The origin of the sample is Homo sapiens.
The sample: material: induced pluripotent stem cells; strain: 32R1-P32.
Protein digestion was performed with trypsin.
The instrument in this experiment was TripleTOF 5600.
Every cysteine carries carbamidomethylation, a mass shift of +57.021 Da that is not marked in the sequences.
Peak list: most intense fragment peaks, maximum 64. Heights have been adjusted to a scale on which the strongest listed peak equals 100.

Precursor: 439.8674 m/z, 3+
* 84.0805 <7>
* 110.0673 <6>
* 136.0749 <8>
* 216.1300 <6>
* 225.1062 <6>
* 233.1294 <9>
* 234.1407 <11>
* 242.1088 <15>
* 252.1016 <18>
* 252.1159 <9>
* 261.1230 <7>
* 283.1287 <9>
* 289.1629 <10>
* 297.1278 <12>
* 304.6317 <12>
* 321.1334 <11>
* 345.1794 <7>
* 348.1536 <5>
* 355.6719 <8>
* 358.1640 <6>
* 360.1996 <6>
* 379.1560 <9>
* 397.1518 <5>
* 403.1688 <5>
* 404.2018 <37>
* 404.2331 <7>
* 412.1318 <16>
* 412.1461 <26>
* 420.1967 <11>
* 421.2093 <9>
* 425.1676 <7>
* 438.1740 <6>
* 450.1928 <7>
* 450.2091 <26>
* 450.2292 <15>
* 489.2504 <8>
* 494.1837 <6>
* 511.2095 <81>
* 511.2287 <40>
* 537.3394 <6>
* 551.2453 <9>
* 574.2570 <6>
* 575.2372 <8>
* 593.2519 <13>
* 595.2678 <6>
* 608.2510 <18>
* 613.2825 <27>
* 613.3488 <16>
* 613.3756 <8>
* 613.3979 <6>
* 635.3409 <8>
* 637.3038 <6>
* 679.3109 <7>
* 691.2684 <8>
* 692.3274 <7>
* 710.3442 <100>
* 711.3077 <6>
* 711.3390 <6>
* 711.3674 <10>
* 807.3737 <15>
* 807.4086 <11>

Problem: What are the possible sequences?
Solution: NHCVPPYSESK
Reliability: 0.98

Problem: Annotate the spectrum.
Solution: 84.0805 = imm K-NH3; 136.0749 = imm Y; 216.1300 = y(2)-H2O; 233.1294 = internal PY-CO; 234.1407 = y(2); 261.1230 = internal PY; 304.6317 = b(5)++; 345.1794 = y(3)-H2O; 348.1536 = internal PYS; 355.6719 = y(6)++; 404.2018 = y(7)++; 412.1461 = b(3); 494.1837 = b(4)-NH3; 511.2095 = b(4); 595.2678 = y(5)-H2O; 608.2510 = b(5); 613.2825 = y(5); 692.3274 = y(6)-H2O; 710.3442 = y(6); 807.3737 = y(7)